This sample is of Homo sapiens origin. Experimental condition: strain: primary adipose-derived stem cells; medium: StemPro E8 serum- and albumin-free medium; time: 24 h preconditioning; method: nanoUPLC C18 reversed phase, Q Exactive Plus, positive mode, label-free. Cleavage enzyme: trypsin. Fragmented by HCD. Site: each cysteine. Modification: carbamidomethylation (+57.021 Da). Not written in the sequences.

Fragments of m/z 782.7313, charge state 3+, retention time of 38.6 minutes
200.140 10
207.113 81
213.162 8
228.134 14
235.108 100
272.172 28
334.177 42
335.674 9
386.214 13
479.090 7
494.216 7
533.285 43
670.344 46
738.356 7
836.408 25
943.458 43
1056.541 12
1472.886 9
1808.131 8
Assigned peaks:
235.108  b2+
207.113  a2+
670.344  y5+
533.285  y4+
943.458  y7+
334.177  b3+
272.172  y2+
836.408  y14++
228.134  internal-LN
386.214  y3+
1056.541  y8+
200.140  internal-LN-CO
335.674  y5++
213.162  internal-VL
Candidate peptides: {"SFVLNLGKDSNNLCLHFNPR as its M+1 isotope": "fairly confident, 85%", "other": "doubtful, 15%"}
Molecular formula: C103H161N31O30S
Theoretical neutral mass: 2344.1746 Da
Intensity explained: 93%
Cleavages seen: 9 of 19
Protein: Galectin-1 (LGALS1, P09382)
Location: 30-49
Protein's organism: Homo sapiens
Precursor neutral mass: 2345.172 Da (M+1 peak)
Order not fixed by the main ion series: S1-F2, L4-L6, G7-N12, C14-L15, P19-R20